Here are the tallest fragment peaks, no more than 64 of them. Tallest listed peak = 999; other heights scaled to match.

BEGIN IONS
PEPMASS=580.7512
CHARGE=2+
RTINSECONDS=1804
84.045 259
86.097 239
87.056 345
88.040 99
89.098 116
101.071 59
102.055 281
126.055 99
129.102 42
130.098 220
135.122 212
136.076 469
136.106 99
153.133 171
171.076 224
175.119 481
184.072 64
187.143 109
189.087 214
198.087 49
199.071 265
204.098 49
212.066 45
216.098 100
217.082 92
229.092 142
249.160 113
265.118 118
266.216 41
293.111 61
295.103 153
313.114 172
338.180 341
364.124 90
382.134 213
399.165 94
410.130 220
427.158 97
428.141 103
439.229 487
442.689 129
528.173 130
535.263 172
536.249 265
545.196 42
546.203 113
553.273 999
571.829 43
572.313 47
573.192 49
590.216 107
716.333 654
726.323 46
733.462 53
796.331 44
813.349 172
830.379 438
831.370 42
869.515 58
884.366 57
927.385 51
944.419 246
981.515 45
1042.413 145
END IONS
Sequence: ESNNYNTYR
Estimated confidence: high, 99%
Modifications: none
Calculated mass: 1159.4894 Da
Share of listed intensity explained: 65%
Source protein: Fibroblast growth factor 2 (FGF2, P09038)
Organism: Homo sapiens
Stretches of unproven order: E1-S2
Ion assignments: immonium E-H2O (84.045), immonium N (87.056), a1+ (102.055), immonium Y (136.076), y1+ (175.119), a2+ (189.087), NT-H2O internal (198.087), b2-H2O+ (199.071), NT internal (216.098), b2+ (217.082), NN internal (229.092), TY internal (265.118), b3-H2O+ (313.114), y2+ (338.180), b4-H2O+ (427.158), b4-NH3+ (428.141), y3+ (439.229), y4-H2O+ (535.263), y4-NH3+ (536.249), y4+ (553.273), b5-H2O+ (590.216), y5+ (716.333), y6-NH3+ (813.349), y6+ (830.379), y7-NH3+ (927.385), y7+ (944.419)

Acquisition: The sample material stems from Homo sapiens. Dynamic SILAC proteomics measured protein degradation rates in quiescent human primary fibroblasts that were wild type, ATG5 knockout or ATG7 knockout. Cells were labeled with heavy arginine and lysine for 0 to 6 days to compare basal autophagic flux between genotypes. The sample: strain: HCA2-hTert; material: primary fibroblasts; genotype: ATG7 knockout; treatment: heavy SILAC labeling (13C6 Arg, 13C6 Lys); time: 4 days of labeling; medium: SILAC MEM with 15% dialyzed FBS; setting: confluent quiescent culture. Fragmentation: HCD.